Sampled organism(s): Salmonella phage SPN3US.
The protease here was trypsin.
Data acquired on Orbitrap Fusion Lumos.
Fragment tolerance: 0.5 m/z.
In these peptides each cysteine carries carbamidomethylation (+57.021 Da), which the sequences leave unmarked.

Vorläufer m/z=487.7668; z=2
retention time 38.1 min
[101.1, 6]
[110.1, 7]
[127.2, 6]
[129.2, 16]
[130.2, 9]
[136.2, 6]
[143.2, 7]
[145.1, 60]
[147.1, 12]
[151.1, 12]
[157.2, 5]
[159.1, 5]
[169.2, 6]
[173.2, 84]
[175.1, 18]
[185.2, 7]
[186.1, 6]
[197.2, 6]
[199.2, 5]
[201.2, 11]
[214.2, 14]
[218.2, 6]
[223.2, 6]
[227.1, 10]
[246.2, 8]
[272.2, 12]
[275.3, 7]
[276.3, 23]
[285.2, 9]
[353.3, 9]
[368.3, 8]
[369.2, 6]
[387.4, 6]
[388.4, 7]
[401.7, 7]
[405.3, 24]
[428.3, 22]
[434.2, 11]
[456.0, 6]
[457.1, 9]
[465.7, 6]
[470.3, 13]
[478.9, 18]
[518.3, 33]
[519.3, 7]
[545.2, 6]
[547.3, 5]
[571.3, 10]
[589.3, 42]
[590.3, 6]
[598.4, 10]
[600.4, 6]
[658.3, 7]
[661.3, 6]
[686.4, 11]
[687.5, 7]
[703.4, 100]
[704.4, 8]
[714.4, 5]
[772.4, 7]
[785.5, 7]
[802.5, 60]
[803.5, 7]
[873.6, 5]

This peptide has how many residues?
It contains 9 residues.

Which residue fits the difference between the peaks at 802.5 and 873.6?
Observed difference: 71.1. Matching residue: alanine (A). Residue mass: 71.0.

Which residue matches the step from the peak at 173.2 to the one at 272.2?
For a gap of 99.0, the match is valine (V), with residue mass 99.1.

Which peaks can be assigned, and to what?
175.1 = y1 +R | 276.3 = y2 +T | 405.3 = y3 +E | 518.3 = y4 +I | 589.3 = y5 +A | 703.4 = y6 +N | 802.5 = y7 +V | 401.7 = y7^2+ | 873.6 = y8 +A | 173.2 = b2 +TA | 272.2 = b3 +V | 157.2 = y1-H2O | 571.3 = y5-H2O | 686.4 = y6-NH3 | 785.5 = y7-NH3 | 428.3 = y8-H2O^2+ | 368.3 = b4-H2O | 145.1 = a2 | 478.9 = precursor-H2O^2+ | 519.3 = y4 M+1 | 590.3 = y5 M+1 | 704.4 = y6 M+1 | 803.5 = y7 M+1

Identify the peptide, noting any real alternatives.
TAVNAIETR 0.99

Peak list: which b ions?
b2 and b3.